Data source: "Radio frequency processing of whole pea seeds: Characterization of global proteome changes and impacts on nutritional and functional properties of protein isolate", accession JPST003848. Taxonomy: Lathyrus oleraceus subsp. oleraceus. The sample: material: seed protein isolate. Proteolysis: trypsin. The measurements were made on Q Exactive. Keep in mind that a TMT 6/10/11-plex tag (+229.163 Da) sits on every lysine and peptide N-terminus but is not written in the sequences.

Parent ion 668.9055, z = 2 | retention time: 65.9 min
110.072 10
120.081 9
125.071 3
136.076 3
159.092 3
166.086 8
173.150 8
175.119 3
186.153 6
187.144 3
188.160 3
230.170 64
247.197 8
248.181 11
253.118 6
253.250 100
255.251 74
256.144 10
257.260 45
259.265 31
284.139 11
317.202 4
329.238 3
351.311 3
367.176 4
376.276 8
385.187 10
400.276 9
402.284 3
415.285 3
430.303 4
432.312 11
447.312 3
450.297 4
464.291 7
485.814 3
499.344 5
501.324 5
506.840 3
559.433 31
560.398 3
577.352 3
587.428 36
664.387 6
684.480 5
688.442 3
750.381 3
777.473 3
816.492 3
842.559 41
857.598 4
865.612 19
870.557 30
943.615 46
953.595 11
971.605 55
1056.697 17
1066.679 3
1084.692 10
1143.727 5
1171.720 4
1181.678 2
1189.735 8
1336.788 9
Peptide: KPWTLSF
Confidence: very high
Modifications: only the fixed ones | Elemental formula: C60[13C]8H103N11[15N]2O14 | Precursor mass error: +0.6 ppm | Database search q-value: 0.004 | Cleavage: one end was not made by the enzyme
Explained peaks: imm(F) at 120.081; imm(W) at 159.092; y1 at 166.086; cleaved tag at 230.170; y2 at 253.118; int. PWT-H2O at 367.176; int. PWT at 385.187; a1 at 559.433; b1 at 587.428; b2 at 684.480; y6 at 750.381; a3 at 842.559; b3 at 870.557; a4 at 943.615; b4-H2O at 953.595; b4 at 971.605; a5 at 1056.697; b5-H2O at 1066.679; b5 at 1084.692; a6 at 1143.727; b6 at 1171.720